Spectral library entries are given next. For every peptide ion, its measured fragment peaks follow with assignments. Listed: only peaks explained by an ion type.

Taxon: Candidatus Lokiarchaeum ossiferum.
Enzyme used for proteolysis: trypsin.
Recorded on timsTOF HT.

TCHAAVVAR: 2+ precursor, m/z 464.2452
(324.111 : 16) (b3-H2O); (328.196 : 42) (y3-NH3); (342.122 : 205) (b3); (362.216 : 309) (y7++); (385.163 : 36) (a4);
(413.157 : 85) (b4); (413.721 : 90) (y8++); (444.294 : 142) (y4); (484.192 : 43) (b5); (515.329 : 622) (y5);
(555.269 : 17) (a6); (569.341 : 19) (y6-NH3); (583.267 : 48) (b6); (586.367 : 1000) (y6); (682.337 : 31) (b7);
(723.427 : 213) (y7); (826.434 : 12) (y8)
Probability correct: 0.99

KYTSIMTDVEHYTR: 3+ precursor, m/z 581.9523
(275.136 : 328) (b2-NH3); (288.645 : 355) (y4++); (402.703 : 395) (y6++); (445.190 : 409) (internal-TDVE); (511.251 : 363) (b9-H2O++);
(575.947 : 366) (precursor-H2O+++); (576.270 : 326) (y9++); (576.284 : 1000) (y4); (576.305 : 764) (b5-NH3); (632.798 : 591) (y10++);
(653.310 : 382) (b11++); (676.319 : 495) (y11++); (705.330 : 426) (y5); (726.847 : 438) (y12++); (804.397 : 430) (y6);
(808.369 : 497) (y13++); (919.429 : 466) (y7); (1020.477 : 631) (y8); (1151.514 : 520) (y9)
Probability correct: 0.99

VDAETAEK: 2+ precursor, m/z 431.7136
(215.101 : 30) (b2); (258.144 : 33) (a3); (276.153 : 46) (y2); (284.122 : 26) (internal-AET-H2O); (286.137 : 11) (b3);
(302.133 : 49) (internal-AET); (316.111 : 24) (internal-DAE); (347.191 : 93) (y3); (373.173 : 20) (y7-H2O++); (417.162 : 32) (internal-DAET);
(448.240 : 198) (y4); (559.273 : 47) (y5-H2O); (577.283 : 150) (y5); (630.311 : 36) (y6-H2O); (648.321 : 615) (y6);
(745.337 : 91) (y7-H2O); (763.349 : 1000) (y7)
Probability correct: 0.99

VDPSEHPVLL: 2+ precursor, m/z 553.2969
(215.104 : 19) (b2); (310.212 : 55) (internal-PVL); (354.140 : 39) (internal-SEH); (431.208 : 23) (b8++); (441.304 : 123) (y4);
(446.251 : 685) (y8++); (451.194 : 328) (internal-PSEH); (494.755 : 39) (y9-H2O++); (503.765 : 71) (y9++); (548.245 : 51) (internal-PSEHP);
(647.314 : 494) (internal-PSEHPV); (665.286 : 46) (b6); (762.344 : 69) (b7); (794.438 : 248) (y7); (861.419 : 60) (b8);
(873.499 : 50) (y8-H2O); (891.492 : 1000) (y8); (974.496 : 32) (b9); (975.503 : 33) (b9 iso1); (1006.521 : 234) (y9)
Probability correct: 0.99